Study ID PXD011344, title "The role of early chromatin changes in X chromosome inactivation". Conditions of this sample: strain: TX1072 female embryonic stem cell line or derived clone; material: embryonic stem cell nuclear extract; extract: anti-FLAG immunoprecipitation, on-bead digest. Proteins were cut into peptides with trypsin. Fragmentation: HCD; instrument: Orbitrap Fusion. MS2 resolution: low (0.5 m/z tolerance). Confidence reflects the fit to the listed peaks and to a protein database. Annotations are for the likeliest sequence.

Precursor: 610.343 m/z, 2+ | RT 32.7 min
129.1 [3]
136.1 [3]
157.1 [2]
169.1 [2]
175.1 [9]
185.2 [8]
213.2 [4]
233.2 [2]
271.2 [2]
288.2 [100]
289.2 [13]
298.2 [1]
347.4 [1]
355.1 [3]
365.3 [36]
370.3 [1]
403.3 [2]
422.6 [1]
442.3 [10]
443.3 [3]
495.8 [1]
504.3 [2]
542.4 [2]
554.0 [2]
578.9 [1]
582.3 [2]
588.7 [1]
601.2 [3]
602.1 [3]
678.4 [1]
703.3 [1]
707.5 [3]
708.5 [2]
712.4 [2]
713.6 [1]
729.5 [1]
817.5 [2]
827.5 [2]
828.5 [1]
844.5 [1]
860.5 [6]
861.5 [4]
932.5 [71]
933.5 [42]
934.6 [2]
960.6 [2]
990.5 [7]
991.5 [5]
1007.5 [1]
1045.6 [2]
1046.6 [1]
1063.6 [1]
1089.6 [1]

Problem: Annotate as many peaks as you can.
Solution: 175.1 -> y1 +R; 288.2 -> y2 +I; 365.3 -> y6++; 504.3 -> y8++ +YD; 554.0 -> y9++ +V; 213.2 -> b2 +LV; 817.5 -> b7; 932.5 -> b8 +D; 1045.6 -> b9 +I; 271.2 -> y2-NH3; 712.4 -> y6-NH3; 827.5 -> y7-NH3; 990.5 -> y8-NH3; 185.2 -> a2; 136.1 -> imm Y; 713.6 -> y6-NH3 M+1; 828.5 -> y7-NH3 M+1; 933.5 -> b8 M+1; 991.5 -> y8-NH3 M+1; 1046.6 -> b9 M+1

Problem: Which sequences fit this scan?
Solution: LVYDGIRDIR
How sure: confident, 99%

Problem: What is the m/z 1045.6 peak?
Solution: For m/z 1045.6, the assignment is b9: the first 9 residues (LVYDGIRDI), charge 1+.

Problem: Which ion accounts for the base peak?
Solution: At m/z 288.2: y2, corresponding to the last 2 residues (IR), charge 1+.

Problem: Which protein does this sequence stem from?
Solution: Catenin alpha-1 (Ctnna1, P26231), residues 617 to 626.

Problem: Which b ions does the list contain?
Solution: b2, b7, b8 and b9.